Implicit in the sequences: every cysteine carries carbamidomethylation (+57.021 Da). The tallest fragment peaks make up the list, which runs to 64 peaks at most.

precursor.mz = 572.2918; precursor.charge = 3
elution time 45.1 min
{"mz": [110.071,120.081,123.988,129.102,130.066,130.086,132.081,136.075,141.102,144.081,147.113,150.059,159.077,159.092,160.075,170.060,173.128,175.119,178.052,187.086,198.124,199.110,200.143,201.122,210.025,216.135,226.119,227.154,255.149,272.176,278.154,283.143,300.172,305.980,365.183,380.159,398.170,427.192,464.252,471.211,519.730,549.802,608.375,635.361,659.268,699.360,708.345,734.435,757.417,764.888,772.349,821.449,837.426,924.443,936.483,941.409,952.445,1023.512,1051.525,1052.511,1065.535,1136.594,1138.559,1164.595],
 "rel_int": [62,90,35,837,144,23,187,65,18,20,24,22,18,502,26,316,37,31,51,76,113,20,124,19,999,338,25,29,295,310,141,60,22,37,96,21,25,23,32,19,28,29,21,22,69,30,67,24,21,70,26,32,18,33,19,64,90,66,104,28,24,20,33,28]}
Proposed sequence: WLDSDARNPPVVSKM (99%)
PTMs: none
Theoretical neutral mass: 1713.8508 Da
Share of listed intensity explained: 23%
Bonds covered: 8 of 14
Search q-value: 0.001
Protein: Bifunctional epoxide hydrolase 2 (EPHX2, P34913)
Residues: 541-555
Species: Homo sapiens
Precursor neutral mass: 1713.854 Da
Residues the ladder does not order: D3-D5, A6-N8, P9-V11
Identified fragments:
| m/z | ion |
|---|---|
| 159.09 | immonium W |
| 272.18 | a2 |
| 278.15 | y2 |
| 365.18 | y3 |
| 764.89 | y14^2+ |
| 708.35 | y13^2+ |
| 941.41 | b8-NH3 |
| 464.25 | y4 |
| 549.80 | y10^2+ |
| 519.73 | b9-NH3^2+ |
| 150.06 | y1 |
| 300.17 | b2 |
| 608.38 | PPVVSK internal |
| 757.42 | y7 |
| 471.21 | b8-NH3^2+ |

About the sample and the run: Sample from Homo sapiens. Experimental condition: run type: fraction series; material: kidney cortex biopsy, pooled; fraction: gel slice 12. Digestion: trypsin. Acquisition was done on Q Exactive HF.